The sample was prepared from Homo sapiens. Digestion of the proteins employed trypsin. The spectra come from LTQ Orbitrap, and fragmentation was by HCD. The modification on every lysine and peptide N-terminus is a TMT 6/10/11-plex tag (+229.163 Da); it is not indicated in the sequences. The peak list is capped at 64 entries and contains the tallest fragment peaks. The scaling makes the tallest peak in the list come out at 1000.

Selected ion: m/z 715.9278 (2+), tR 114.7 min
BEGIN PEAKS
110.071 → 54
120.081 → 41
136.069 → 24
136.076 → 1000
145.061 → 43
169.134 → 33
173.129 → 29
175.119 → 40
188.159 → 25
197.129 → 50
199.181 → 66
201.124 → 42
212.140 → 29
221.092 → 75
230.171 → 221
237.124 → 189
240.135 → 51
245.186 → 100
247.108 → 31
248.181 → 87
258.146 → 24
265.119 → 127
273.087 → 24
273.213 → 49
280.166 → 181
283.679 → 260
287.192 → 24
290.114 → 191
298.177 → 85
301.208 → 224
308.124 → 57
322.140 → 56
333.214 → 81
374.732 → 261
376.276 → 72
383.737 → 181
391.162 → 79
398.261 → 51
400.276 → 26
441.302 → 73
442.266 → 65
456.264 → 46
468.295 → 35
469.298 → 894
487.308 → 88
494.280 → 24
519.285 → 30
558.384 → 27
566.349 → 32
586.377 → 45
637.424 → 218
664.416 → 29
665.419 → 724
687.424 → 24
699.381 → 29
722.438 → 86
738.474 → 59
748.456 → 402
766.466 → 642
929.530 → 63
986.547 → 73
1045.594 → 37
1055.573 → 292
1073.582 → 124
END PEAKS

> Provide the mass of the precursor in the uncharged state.
First m/z − 1.00728, then × 2: 1429.841 Da.

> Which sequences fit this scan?
APAPVTYGSLLL
Estimated confidence: firm

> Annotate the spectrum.
y2 +LL = 245.19; b1 +A = 301.21; b2 +P = 398.26; b3 +A = 469.30; b4 +P = 566.35; b5 +V = 665.42; b6 +T = 766.47; b7 +Y = 929.53; b8 +G = 986.55; b9 +S = 1073.58; b6-H2O = 748.46; b9-H2O = 1055.57; a1 = 273.21; a3 = 441.30; a5 = 637.42; a6 = 738.47; a9 = 1045.59; int GS = 145.06; int PV-CO = 169.13; int VT-CO = 173.13; int PV = 197.13; int VT = 201.12; int YG = 221.09; int TY-CO = 237.12; int GSL-H2O = 240.14; int TY-H2O = 247.11; int GSL = 258.15; int TY = 265.12; int PVT-H2O = 280.17; int YGS-H2O = 290.11; int PVT = 298.18; int YGS = 308.12; int TYG = 322.14; Imm-Y = 136.08; intact tag = 230.17

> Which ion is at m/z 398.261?
You are looking at b2 at m/z 398.261, which corresponds to the first 2 residues (AP), charge 1+.

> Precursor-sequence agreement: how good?
By calculation the m/z is 715.9265, which means an error of +1.9 ppm.

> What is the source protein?
AP-5 complex subunit mu-1 (AP5M1, Q9H0R1), residues 479 to 490.

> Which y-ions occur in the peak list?
y2.